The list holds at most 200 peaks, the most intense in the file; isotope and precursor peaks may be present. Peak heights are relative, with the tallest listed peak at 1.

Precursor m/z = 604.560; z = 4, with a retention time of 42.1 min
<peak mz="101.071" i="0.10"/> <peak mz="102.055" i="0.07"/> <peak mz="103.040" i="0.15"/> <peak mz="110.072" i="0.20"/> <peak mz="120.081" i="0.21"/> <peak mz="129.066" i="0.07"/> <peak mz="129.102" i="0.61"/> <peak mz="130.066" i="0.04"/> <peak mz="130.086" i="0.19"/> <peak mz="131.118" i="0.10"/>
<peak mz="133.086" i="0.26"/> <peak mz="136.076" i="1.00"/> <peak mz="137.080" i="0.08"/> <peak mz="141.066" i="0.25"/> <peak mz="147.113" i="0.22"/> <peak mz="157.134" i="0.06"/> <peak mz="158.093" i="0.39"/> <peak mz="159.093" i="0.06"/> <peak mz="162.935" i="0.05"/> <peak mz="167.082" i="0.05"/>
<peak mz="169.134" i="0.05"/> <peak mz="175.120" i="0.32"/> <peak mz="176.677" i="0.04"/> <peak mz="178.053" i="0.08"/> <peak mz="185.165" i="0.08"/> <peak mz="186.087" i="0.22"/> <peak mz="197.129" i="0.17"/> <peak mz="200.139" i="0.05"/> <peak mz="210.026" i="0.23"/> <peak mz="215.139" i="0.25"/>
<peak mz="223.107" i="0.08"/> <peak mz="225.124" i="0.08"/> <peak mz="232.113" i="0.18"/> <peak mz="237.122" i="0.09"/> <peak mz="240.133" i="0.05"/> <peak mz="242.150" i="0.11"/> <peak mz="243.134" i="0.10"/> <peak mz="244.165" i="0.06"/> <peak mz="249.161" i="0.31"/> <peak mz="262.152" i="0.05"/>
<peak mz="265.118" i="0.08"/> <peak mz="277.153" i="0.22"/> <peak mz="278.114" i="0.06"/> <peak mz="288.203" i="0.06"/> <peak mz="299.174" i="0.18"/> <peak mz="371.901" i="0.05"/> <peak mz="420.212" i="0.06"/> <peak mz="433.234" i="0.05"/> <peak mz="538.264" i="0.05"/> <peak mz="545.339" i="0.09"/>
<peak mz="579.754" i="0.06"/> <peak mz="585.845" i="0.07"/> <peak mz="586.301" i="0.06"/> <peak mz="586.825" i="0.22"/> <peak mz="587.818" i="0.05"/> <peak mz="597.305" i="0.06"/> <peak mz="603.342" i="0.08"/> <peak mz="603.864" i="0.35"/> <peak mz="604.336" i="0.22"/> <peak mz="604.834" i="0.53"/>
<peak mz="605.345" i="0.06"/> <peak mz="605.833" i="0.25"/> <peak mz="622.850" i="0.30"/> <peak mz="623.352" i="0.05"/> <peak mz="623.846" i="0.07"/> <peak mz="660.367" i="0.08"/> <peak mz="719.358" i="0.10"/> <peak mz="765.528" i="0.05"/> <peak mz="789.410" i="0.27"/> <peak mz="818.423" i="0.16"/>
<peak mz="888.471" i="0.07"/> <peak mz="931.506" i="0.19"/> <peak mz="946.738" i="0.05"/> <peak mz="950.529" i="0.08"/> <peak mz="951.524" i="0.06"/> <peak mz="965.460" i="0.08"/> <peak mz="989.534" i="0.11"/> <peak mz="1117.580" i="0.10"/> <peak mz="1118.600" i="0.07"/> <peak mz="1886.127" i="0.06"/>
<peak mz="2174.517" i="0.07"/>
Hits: {"NALESYTYNIKQTVEDEKLR isolated at M+1": "strong, 85%", "none of these": "very weak, 15%"}
Modifications: none
Chemical formula: C105H168N28O37
Calculated monoisotopic mass: 2413.2125 Da
Intensity explained: 29%
Cleavages seen: 11 of 19
Measured neutral mass: 2414.211 Da (M+1 peak)
Residues the ladder does not order: N1-A2, E4-T7, Y8-K11, E17-K18
Ions assigned: 136.076 Imm-Y, 158.093 a2, 175.120 y1, 789.410 y6, 186.087 b2, 299.174 b3, 818.423 y13²⁺, 989.534 y8, 101.071 Imm-Q, 1117.580 y9, 545.339 y4, 137.080 Imm-Y iso1, 660.367 y5, 888.471 y7, 102.055 Imm-E, 288.203 y2, 200.139 y3-NH3²⁺

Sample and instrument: Source species: Homo sapiens. Sample conditions: material: ejaculated spermatozoa. Proteolysis: trypsin. Fragmentation by HCD.